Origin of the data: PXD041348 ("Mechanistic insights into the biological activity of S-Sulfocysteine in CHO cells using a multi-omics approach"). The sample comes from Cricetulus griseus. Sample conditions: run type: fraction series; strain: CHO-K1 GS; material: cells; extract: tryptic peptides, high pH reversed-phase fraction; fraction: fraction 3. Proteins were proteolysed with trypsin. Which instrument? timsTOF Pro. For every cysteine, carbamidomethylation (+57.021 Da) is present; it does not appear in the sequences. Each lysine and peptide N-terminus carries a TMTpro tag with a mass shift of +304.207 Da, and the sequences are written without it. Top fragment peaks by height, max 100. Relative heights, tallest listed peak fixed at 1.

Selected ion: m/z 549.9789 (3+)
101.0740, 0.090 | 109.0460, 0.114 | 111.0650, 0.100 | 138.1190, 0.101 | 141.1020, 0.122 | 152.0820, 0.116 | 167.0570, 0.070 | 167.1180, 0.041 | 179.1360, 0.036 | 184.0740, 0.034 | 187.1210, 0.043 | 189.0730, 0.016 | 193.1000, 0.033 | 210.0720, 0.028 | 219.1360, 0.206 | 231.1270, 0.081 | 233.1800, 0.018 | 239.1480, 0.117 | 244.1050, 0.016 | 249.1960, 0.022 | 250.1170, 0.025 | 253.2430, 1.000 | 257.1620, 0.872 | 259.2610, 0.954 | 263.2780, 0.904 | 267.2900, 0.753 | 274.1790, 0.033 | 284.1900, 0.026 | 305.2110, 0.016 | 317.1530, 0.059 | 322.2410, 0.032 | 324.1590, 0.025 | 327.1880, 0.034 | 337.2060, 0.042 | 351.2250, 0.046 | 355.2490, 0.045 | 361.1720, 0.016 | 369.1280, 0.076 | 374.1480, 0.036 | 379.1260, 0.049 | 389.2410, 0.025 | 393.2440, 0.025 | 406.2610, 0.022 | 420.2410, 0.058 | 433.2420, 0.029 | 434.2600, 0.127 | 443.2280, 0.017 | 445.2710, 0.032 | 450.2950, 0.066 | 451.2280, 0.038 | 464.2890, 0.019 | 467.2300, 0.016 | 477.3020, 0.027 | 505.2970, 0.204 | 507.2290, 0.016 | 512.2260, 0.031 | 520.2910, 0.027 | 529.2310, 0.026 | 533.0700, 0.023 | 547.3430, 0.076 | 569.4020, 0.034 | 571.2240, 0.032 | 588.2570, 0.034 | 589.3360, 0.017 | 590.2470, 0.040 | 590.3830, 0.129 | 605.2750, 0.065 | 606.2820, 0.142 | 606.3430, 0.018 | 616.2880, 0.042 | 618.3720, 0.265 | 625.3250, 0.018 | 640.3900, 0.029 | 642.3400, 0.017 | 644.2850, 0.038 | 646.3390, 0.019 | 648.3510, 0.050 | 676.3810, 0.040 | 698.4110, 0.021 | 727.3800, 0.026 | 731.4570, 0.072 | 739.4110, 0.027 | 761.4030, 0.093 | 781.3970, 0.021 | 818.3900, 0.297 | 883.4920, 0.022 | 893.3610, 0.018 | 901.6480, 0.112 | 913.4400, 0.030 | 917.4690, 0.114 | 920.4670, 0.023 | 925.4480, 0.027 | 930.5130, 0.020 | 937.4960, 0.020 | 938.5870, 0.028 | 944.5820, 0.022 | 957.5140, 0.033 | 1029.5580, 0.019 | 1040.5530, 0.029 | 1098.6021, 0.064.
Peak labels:
605.2750  y5
818.3900  y8
917.4690  y9
434.2600  b1
505.2970  b2
618.3720  b3
731.4570  b4
944.5820  b7
257.1620  y2-17
588.2570  y5-17
406.2610  a1
477.3020  a2
590.3830  a3
374.1480  internal-CNV
ID: EALIVGGVGCNVR
Reliability: good, 95%
Runners-up: nothing close
Modifications: only the fixed ones
Theoretical neutral mass: 1646.9099 Da
Matched intensity: 24%
Bonds covered: 7 of 12
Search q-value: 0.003
From protein: N(6)-L-threonylcarbamoyladenine synthase (Osgep, A0A9J7J5G8)
Location: 256-268
Order not fixed by the main ion series: G9-R13